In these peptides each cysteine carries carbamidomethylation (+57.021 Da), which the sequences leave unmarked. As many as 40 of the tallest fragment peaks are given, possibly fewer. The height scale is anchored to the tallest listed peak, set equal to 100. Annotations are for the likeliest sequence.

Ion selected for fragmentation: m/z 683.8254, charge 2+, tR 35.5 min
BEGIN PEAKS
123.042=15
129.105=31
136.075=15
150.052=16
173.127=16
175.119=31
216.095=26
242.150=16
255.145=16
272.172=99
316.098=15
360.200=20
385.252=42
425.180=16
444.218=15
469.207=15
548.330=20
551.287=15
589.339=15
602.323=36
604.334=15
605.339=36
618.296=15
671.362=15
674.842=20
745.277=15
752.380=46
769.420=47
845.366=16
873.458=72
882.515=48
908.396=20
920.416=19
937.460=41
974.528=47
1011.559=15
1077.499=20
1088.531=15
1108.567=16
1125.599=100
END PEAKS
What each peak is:
y1 175.119
y2 272.172
y3 385.252
y5 605.339
y6 752.380
y8 937.460
y2-NH3 255.145
y8-CH4SO 873.458
y8-NH3 920.416
y11-H2O++ 618.296
b5-H2O 469.207
b7-NH3 745.277
immonium Y 136.075
Sequence: (ac)-ATNTGQM(ox)GYLPR 0.99
PTMs: acetylation on the N-terminus and oxidation on M7
Chemical formula: C57H91N17O20S
Backbone bonds with an ion: 6 of 11
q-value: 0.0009
Precursor neutral mass: 1365.636 Da
Residues the ladder does not order: A1-T4, G5-Q6, G8-Y9

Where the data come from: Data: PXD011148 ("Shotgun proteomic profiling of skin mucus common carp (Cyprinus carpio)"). Derived from Cyprinus carpio. Recorded for this sample: material: skin mucus; treatment: Ichthyophthirius multifiliis exposure by cohabitation; time: 1 day post-exposure; group: exposed 1 day. Digestion protease: trypsin. The spectra were recorded on TripleTOF 5600.